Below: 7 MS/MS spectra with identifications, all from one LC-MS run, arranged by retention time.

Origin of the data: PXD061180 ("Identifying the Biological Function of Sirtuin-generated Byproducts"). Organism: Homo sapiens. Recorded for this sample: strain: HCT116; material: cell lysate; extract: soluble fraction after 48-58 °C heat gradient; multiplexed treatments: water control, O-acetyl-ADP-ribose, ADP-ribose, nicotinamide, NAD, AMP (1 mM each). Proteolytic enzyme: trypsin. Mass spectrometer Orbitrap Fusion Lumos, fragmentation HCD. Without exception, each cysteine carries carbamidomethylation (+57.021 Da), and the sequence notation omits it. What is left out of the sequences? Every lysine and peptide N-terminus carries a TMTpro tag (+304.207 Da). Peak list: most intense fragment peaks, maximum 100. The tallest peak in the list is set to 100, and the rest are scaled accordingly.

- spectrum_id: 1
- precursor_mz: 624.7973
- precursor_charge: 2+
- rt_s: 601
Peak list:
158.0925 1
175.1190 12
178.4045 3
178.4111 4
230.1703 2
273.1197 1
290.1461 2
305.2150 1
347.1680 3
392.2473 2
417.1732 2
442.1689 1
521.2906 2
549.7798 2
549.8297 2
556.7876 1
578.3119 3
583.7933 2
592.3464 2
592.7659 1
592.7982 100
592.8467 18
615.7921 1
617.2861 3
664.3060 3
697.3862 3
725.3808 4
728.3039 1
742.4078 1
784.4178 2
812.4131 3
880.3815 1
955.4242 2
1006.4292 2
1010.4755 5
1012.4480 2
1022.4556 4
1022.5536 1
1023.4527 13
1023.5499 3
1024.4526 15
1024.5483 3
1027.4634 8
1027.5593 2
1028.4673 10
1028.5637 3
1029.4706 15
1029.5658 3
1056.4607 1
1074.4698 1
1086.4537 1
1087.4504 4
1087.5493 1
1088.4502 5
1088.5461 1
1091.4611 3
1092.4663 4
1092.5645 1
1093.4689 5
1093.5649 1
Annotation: [(175.12, "y1 +R"), (290.15, "y2 +D"), (728.30, "y6"), (392.25, "b1 +S"), (521.29, "b2 +E"), (578.31, "b3 +G"), (725.38, "b4 +F"), (812.41, "b5 +S"), (1074.47, "b7 +M(ox)D"), (158.09, "y1-17"), (273.12, "y2-17"), (664.31, "y6-64"), (1010.48, "b7-64"), (1056.46, "b7-18"), (697.39, "a4"), (784.42, "a5"), (592.80, "precursor-64(2+)"), (615.79, "precursor-18(2+)"), (305.22, "tag ion")]
Call: SEGFSM(ox)DR
Match confidence: fairly confident, 90%
Matched intensity: 48%; Cleavages seen: 7 of 7; Protein: Hepatoma-derived growth factor-related protein 2 (HDGFL2, Q7Z4V5)

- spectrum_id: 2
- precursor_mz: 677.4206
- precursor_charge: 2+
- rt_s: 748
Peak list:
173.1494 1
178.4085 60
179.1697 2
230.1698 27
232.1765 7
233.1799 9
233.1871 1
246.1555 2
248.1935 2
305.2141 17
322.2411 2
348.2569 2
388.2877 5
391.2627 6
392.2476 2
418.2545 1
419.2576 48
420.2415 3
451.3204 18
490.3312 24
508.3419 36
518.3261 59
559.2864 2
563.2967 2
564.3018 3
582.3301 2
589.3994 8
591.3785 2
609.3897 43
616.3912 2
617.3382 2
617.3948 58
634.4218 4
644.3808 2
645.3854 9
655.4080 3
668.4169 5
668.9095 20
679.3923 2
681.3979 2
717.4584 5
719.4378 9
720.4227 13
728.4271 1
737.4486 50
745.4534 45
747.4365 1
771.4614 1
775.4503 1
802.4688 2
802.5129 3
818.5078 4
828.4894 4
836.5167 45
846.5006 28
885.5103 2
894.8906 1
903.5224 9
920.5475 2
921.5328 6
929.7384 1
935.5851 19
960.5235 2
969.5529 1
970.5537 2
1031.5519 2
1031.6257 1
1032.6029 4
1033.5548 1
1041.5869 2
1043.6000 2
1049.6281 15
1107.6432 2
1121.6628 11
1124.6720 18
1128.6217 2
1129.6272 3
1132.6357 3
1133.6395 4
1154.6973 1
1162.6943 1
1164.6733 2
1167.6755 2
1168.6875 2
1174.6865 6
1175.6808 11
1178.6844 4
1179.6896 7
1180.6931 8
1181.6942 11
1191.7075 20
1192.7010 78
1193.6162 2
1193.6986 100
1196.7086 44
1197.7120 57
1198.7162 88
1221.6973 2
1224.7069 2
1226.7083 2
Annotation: [(451.32, "y1 +K"), (508.34, "y2 +G"), (609.39, "y3 +T"), (737.45, "y4 +Q"), (836.52, "y5 +V"), (935.59, "y6 +V"), (419.26, "b1 +N"), (518.33, "b2 +V"), (617.39, "b3 +V"), (745.45, "b4 +Q"), (846.50, "b5 +T"), (903.52, "b6 +G"), (591.38, "y3-18"), (719.44, "y4-18"), (720.42, "y4-17"), (818.51, "y5-18"), (728.43, "b4-17"), (828.49, "b5-18"), (885.51, "b6-18"), (391.26, "a1"), (490.33, "a2"), (589.40, "a3"), (717.46, "a4"), (668.42, "precursor-18(2+)"), (668.91, "precursor-17(2+)"), (305.21, "tag ion")]
Call: NVVQTGK
Match confidence: confident, 99%
Matched intensity: 45%; Cleavages seen: 6 of 6; Protein: Late secretory pathway protein AVL9 homolog (AVL9, Q8NBF6)

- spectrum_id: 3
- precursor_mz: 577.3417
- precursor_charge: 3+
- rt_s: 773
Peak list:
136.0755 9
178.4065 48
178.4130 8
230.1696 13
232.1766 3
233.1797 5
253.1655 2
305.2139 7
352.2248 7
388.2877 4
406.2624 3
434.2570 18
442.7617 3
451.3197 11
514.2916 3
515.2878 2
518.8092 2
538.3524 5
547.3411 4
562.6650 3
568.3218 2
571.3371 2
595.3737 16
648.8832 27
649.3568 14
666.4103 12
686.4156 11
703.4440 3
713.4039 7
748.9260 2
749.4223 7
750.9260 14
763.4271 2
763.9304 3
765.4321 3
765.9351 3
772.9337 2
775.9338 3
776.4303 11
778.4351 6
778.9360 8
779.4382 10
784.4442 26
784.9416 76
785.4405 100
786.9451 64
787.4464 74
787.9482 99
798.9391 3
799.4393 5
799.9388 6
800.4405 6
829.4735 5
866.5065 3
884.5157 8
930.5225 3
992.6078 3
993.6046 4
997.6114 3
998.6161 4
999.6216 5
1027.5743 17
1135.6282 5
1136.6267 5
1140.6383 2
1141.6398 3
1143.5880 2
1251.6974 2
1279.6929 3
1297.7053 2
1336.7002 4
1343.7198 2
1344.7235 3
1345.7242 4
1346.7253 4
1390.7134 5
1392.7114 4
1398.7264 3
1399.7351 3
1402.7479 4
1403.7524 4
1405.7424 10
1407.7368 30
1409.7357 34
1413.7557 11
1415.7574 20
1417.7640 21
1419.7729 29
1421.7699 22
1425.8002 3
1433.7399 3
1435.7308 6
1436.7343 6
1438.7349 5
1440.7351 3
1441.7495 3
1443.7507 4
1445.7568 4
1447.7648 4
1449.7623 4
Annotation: [(451.32, "y1 +K"), (538.35, "y2 +S"), (595.37, "y3 +G"), (666.41, "y4 +A"), (829.47, "y5 +Y"), (930.52, "y6 +T"), (1027.57, "y7 +P"), (514.29, "y7(2+)"), (648.88, "y9(2+) +IR"), (434.26, "b1 +E"), (547.34, "b2 +I"), (703.44, "b3 +R"), (352.22, "b3(2+)"), (568.32, "b7(2+)"), (1279.69, "b9 +GS"), (686.42, "b3-17"), (884.52, "b5-17"), (442.76, "b5-17(2+)"), (406.26, "a1"), (1251.70, "a9"), (571.34, "precursor-18(3+)"), (136.08, "imm. Y"), (305.21, "tag ion")]
Call: EIRPTYAGSK
Match confidence: confident, 99%
Matched intensity: 16%; Cleavages seen: 9 of 9

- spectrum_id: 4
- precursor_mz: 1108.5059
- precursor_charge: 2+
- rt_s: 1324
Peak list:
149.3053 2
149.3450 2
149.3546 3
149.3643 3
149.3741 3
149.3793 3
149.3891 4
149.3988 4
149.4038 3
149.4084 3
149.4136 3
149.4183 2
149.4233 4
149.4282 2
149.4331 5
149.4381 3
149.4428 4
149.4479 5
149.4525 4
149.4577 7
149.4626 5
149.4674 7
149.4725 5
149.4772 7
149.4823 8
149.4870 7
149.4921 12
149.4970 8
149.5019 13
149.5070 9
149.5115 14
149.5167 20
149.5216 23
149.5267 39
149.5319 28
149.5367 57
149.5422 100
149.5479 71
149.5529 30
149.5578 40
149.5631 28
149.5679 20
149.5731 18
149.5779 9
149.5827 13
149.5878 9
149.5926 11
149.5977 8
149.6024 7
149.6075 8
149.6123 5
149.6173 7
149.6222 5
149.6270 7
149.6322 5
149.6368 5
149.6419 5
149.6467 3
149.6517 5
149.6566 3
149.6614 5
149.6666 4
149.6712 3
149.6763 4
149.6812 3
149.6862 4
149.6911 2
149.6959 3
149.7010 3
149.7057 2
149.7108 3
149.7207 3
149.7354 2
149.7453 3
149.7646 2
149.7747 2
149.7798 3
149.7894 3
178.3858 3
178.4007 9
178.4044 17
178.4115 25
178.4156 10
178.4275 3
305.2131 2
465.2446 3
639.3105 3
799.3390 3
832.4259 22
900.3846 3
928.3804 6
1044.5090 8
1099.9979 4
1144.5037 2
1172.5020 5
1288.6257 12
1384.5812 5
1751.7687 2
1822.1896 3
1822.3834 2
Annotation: [(832.43, "y8"), (1044.51, "y10 +PD"), (1288.63, "y12 +PF"), (1751.77, "y16"), (465.24, "b1 +C"), (639.31, "b3 +SS"), (799.34, "b4 +C"), (928.38, "b5 +E"), (1172.50, "b7 +PF"), (1384.58, "b9 +PD"), (900.38, "a5"), (1144.50, "a7"), (1100.00, "precursor-17(2+)"), (305.21, "tag ion")]
Call: CSSCEPFPDGATNNLSR
Match confidence: fairly confident, 90%
Matched intensity: 8%; Cleavages seen: 6 of 16; Protein: B-cell lymphoma/leukemia 10 (BCL10, O95999)

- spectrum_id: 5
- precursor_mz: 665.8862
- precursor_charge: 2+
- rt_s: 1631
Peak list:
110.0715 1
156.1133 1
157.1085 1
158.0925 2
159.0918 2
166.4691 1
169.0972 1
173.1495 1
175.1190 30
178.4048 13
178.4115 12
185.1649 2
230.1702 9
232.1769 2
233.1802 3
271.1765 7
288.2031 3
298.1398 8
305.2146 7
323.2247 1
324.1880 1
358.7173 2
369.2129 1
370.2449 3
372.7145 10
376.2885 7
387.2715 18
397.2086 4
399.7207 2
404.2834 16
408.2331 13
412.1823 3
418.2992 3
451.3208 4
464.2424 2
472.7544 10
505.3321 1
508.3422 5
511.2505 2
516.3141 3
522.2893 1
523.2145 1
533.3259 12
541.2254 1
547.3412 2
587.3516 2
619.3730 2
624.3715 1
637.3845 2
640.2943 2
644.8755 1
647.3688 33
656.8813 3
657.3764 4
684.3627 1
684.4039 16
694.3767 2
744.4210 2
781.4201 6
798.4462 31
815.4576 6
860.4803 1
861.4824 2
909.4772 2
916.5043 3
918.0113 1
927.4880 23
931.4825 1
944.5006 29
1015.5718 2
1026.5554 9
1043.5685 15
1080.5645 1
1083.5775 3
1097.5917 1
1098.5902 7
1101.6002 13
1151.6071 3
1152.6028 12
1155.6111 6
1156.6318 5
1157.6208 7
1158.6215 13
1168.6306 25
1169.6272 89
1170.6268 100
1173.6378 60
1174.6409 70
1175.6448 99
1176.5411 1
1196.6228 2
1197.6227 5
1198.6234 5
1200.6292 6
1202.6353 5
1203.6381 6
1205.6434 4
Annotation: [(175.12, "y1 +R"), (288.20, "y2 +I"), (387.27, "y3 +V"), (516.31, "y4 +E"), (587.35, "y5 +A"), (684.40, "y6 +P"), (798.45, "y7 +N"), (927.49, "y8 +E"), (404.28, "b1 +V"), (533.33, "b2 +E"), (647.37, "b3 +N"), (744.42, "b4 +P"), (815.46, "b5 +A"), (944.50, "b6 +E"), (1043.57, "b7 +V"), (157.11, "y1-18"), (158.09, "y1-17"), (271.18, "y2-17"), (370.24, "y3-17"), (781.42, "y7-17"), (909.48, "y8-18"), (376.29, "a1"), (505.33, "a2"), (619.37, "a3"), (916.50, "a6"), (1015.57, "a7"), (656.88, "precursor-18(2+)"), (657.38, "precursor-17(2+)"), (298.14, "int(PAE)"), (397.21, "int(PAEV)"), (412.18, "int(ENPA)"), (305.21, "tag ion")]
Call: VENPAEVIR
Match confidence: confident, 99%
Matched intensity: 31%; Cleavages seen: 8 of 8; Protein: DNA repair protein XRCC4 (XRCC4, Q13426)

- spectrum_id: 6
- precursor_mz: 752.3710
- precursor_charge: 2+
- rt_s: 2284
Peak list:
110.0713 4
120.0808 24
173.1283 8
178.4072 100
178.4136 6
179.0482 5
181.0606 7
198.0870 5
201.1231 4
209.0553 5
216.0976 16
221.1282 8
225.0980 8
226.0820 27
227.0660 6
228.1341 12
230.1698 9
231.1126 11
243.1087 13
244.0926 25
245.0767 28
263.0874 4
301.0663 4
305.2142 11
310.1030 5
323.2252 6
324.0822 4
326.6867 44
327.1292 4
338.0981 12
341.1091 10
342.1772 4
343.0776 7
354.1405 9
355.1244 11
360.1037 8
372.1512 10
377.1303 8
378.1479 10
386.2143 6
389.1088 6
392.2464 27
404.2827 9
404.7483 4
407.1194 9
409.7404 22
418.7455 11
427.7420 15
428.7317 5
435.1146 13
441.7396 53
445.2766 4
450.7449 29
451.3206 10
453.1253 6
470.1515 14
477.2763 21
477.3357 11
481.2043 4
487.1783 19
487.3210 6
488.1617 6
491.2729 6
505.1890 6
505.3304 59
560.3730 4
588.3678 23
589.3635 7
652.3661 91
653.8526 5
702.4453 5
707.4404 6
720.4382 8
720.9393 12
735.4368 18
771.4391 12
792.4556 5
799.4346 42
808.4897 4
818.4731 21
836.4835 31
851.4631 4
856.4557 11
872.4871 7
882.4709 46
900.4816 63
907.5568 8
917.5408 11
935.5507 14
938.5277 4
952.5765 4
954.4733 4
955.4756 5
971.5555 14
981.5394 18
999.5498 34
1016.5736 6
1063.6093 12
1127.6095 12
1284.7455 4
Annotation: [(263.09, "y2 +ED"), (377.13, "y3 +N"), (505.19, "y4 +Q"), (392.25, "b1 +S"), (505.33, "b2 +I"), (652.37, "b3 +M(ox)"), (799.43, "b4 +F"), (900.48, "b5 +T"), (999.55, "b6 +V"), (1127.61, "b7 +Q"), (245.08, "y2-18"), (360.10, "y3-17"), (487.18, "y4-18"), (488.16, "y4-17"), (487.32, "b2-18"), (588.37, "b3-64"), (735.44, "b4-64"), (836.48, "b5-64"), (882.47, "b5-18"), (935.55, "b6-64"), (981.54, "b6-18"), (1063.61, "b7-64"), (477.34, "a2"), (771.44, "a4"), (872.49, "a5"), (971.56, "a6"), (342.18, "int(VQN)"), (354.14, "int(QNE-18)"), (372.15, "int(QNE)"), (120.08, "imm. F"), (305.21, "tag ion")]
Call: SIM(ox)FTVQNED
Match confidence: confident, 99%
Matched intensity: 47%; Cleavages seen: 8 of 9; Protein: Interleukin-18 (IL18, Q14116)

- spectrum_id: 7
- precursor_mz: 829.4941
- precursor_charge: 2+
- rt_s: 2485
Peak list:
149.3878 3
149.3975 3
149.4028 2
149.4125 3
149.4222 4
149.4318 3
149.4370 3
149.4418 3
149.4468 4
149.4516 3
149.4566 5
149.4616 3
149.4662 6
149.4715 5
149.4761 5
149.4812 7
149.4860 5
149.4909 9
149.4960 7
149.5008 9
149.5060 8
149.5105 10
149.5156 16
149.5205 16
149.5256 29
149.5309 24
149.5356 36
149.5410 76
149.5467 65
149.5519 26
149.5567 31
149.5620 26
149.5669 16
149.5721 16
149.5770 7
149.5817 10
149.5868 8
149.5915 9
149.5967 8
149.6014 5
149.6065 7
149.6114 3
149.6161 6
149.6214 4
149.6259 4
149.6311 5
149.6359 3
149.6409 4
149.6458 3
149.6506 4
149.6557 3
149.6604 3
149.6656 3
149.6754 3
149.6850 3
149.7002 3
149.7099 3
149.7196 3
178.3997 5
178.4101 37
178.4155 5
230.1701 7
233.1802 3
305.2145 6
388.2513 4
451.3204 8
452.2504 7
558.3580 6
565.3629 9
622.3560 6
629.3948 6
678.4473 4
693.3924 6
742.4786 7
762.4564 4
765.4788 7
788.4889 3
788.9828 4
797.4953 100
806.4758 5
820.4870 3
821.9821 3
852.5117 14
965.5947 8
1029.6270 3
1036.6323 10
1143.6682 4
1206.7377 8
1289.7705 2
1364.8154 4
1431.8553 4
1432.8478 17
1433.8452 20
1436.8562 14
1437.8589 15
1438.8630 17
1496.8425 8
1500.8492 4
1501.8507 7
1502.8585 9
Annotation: [(451.32, "y1 +K"), (565.36, "y2 +N"), (678.45, "y3 +L"), (765.48, "y4 +S"), (852.51, "y5 +S"), (965.59, "y6 +L"), (1036.63, "y7 +A"), (1206.74, "y9 +GL"), (452.25, "b1 +M(ox)"), (622.36, "b3 +GL"), (693.39, "b4 +A"), (806.48, "b5 +L"), (558.36, "b3-64"), (629.39, "b4-64"), (742.48, "b5-64"), (1029.63, "b8-64"), (1143.67, "b9-64"), (797.50, "precursor-64(2+)"), (820.49, "precursor-18(2+)"), (305.21, "tag ion")]
Call: M(ox)GLALSSLNK
Match confidence: fairly confident, 90%
Matched intensity: 22%; Cleavages seen: 8 of 9; Protein: Small glutamine-rich tetratricopeptide repeat-containing protein alpha (SGTA, O43765)